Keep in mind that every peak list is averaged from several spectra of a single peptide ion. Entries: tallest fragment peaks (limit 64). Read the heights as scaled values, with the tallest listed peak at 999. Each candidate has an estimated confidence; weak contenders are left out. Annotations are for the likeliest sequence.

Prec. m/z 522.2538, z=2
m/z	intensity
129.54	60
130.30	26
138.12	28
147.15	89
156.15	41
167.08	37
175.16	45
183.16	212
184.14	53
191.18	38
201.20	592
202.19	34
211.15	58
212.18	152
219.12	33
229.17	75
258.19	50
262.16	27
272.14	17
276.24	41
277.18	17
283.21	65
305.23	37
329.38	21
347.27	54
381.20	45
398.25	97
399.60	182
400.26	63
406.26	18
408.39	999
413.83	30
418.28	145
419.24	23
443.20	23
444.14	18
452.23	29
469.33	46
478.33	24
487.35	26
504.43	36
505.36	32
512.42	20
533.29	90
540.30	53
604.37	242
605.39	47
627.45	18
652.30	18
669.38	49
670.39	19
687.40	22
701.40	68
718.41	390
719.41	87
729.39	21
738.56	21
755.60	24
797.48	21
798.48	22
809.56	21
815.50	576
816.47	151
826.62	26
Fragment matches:
147.15	y1
276.24	y2
347.27	y3
418.28	y4
533.29	y5
604.37	y6
718.41	y7
815.50	y8
408.39	y8^2
229.17	b2
400.26	y4-H2O
701.40	y7-NH3
797.48	y8-H2O
798.48	y8-NH3
211.15	b2-H2O
212.18	b2-NH3
201.20	a2
669.38	a7
419.24	y4 isotope
605.39	y6 isotope
719.41	y7 isotope
816.47	y8 isotope
Top hit: EVPNADAAEK
Certainty: 0.99
Monoisotopic mass: 1042.4931 Da
Backbone bonds with an ion: 8 of 9
Stretches of unproven order: E1-V2

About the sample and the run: In terms of species, the sample is from Zea mays. MS/MS fragmentation: HCD. Fragment tolerance: 0.5 m/z.